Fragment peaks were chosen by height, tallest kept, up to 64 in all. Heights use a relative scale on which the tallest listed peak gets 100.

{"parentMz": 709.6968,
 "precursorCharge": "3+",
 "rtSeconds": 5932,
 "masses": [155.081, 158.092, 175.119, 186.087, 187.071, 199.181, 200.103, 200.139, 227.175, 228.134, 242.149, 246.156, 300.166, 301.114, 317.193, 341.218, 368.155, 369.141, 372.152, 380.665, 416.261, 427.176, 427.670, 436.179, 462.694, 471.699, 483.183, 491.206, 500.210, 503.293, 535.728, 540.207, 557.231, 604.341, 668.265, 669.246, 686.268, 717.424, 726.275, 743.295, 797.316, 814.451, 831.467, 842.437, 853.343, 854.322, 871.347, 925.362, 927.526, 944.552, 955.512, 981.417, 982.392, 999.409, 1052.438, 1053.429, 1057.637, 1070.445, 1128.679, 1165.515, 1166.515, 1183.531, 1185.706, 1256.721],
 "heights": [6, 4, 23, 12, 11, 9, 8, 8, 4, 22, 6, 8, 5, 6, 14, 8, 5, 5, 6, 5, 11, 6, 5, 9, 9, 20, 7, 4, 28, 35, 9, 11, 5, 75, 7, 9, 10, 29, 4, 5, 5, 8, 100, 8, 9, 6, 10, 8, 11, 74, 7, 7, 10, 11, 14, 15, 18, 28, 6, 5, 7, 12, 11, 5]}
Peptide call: QAGENGEGQAGAIINLTSVAAR
Conf.: 0.99
Mods: none | Elemental formula: C87H147N29O33 | Calculated mass: 2126.0716 Da | Cleavages seen: 17 of 21 | Measured neutral mass: 2126.069 Da
Ions assigned: 831.467 is y8, 604.341 is y6, 944.552 is y9, 503.293 is y5, 717.424 is y7, 1070.445 is b12, 500.210 is b5, 175.119 is y1, 228.134 is internal IN, 1057.637 is y10, 1053.429 is b12-NH3, 1052.438 is b12-H2O, 317.193 is y3, 186.087 is internal GQ, 1183.531 is b13, 927.526 is y9-NH3, 416.261 is y4, 999.409 is b11, 187.071 is internal GE, 540.207 is b6-NH3, 871.347 is b9, 982.392 is b11-NH3, 686.268 is b7, 669.246 is b7-NH3, 853.343 is b9-H2O, 199.181 is internal II-CO, 200.103 is b2, 200.139 is internal IN-CO, 246.156 is y2, 925.362 is b10-NH3, 341.218 is internal IIN, 668.265 is b7-H2O, 483.183 is b5-NH3, 1166.515 is b13-NH3, 1128.679 is y11, 242.149 is internal GAI, 372.152 is internal AGEN, 854.322 is b9-NH3, 301.114 is internal GEN, 1165.515 is b13-H2O, 368.155 is b4-H2O, 557.231 is b6, 743.295 is b8, 369.141 is b4-NH3, 1256.721 is y13, 300.166 is y3-NH3, 158.092 is y1-NH3, 726.275 is b8-NH3, 227.175 is internal II

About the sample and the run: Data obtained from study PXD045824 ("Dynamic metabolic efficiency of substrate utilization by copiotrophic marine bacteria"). Organisms in this study: Alteromonas macleodii and Ruegeria pomeroyi DSS-3. Two copiotrophic marine bacteria, Ruegeria pomeroyi DSS-3 and Alteromonas macleodii MIT1002, were grown in batch culture on glucose, acetate, or both at equal carbon equivalents. Growth, uptake, respiration and gene and protein expression were followed through the growth cycle to understand determinants of bacterial growth and carbon use efficiency. Proteomes of biological triplicates were measured by label-free LC-MS/MS. Experimental condition: strain: DSS-3; material: cells; medium: acetate. Digested with trypsin. Instrument: Orbitrap Fusion.